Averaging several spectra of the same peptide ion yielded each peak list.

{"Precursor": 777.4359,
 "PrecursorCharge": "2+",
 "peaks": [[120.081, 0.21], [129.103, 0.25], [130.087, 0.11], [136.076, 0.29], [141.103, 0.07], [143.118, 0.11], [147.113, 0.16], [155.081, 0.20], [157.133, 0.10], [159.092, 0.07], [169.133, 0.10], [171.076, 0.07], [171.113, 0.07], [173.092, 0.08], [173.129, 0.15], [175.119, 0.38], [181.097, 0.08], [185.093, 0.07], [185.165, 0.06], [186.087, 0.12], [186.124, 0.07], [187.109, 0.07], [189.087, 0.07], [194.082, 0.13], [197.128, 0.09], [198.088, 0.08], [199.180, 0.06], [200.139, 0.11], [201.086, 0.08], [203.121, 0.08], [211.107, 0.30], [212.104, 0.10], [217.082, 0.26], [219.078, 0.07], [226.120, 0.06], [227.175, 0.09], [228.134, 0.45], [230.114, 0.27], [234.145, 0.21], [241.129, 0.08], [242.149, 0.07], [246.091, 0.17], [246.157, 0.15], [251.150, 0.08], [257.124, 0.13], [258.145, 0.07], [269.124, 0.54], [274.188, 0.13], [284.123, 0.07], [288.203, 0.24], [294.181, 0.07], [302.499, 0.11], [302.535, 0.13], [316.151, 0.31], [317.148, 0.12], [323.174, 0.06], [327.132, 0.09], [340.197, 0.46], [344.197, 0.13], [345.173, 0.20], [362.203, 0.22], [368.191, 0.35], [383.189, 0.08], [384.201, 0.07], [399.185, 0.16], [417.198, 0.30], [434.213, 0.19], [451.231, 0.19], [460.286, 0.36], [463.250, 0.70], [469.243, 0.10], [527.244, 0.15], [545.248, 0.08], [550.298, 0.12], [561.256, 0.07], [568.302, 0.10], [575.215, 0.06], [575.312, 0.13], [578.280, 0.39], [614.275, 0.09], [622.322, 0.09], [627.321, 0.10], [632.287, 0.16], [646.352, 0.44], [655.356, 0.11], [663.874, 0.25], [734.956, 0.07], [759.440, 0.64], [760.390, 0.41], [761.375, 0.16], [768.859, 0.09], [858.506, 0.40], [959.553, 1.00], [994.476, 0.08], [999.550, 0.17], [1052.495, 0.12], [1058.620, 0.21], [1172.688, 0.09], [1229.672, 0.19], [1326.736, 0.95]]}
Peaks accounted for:
175.119 y1 +R
288.203 y2 +I
460.286 y4 +TA
575.312 y5 +D
646.352 y6 +A
759.440 y7 +L
858.506 y8 +V
959.553 y9 +T
1058.620 y10 +V
1229.672 y12 +GN
1326.736 y13 +P
663.874 y13 2+
228.134 b2 +VQ
655.356 y13-NH3 2+
211.107 b2-NH3
200.139 a2
269.124 int(PGN)
368.191 int(PGNV)
469.243 int(PGNVT)
568.302 int(PGNVTV)
What it could be:
  VQPGNVTVLADTAIR [0.99]
Monoisotopic mass: 1552.8573 Da
Bonds covered: 11 of 14
Taxon: Escherichia coli

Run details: The sample was prepared from Escherichia coli. Fragmented using HCD.